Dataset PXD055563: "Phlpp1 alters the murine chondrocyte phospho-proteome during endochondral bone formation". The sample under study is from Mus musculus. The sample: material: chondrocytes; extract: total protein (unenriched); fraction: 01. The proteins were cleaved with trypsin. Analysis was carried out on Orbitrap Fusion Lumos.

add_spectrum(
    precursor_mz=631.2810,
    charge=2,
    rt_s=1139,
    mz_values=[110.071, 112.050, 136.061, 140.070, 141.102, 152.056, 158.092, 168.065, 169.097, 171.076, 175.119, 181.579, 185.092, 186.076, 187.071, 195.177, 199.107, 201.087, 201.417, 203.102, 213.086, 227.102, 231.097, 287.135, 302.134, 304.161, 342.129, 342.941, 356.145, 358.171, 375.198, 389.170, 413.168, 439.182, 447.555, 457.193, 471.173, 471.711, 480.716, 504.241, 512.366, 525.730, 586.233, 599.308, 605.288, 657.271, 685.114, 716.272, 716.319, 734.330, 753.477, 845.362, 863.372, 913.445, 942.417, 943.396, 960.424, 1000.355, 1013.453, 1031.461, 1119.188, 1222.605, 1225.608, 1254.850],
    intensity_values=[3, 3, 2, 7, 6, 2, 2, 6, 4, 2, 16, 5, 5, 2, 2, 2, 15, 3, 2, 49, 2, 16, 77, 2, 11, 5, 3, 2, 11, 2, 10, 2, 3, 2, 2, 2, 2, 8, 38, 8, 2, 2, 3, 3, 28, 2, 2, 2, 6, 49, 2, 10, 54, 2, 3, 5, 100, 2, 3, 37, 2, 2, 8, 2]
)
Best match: TEAPEETEAER
Confidence in the match: firm
Modified residues: none; Chemical formula: C50H80N14O24; Calculated monoisotopic mass: 1260.5470 Da; Error: +0.4 ppm; Matched intensity: 87%; Bonds covered: 9 of 10; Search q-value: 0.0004; Neutral mass: 1260.547 Da; Stretches of unproven order: T1-E2
Explained peaks: 175.119 (y1) | 304.161 (y2) | 375.198 (y3) | 504.241 (y4) | 605.288 (y5) | 734.330 (y6) | 863.372 (y7) | 960.424 (y8) | 480.716 (y8^2) | 1031.461 (y9) | 231.097 (b2) | 302.134 (b3) | 657.271 (b6) | 158.092 (y1-17) | 287.135 (y2-17) | 358.171 (y3-17) | 716.319 (y6-18) | 845.362 (y7-18) | 942.417 (y8-18) | 943.396 (y8-17) | 471.711 (y8-18^2) | 1013.453 (y9-18) | 213.086 (b2-18) | 203.102 (a2) | 141.102 (internal-AP-28) | 169.097 (internal-AP) | 199.107 (internal-PE-28) | 201.087 (internal-EA) | 227.102 (internal-PE) | 356.145 (internal-PEE) | 457.193 (internal-PEET) | 586.233 (internal-PEETE)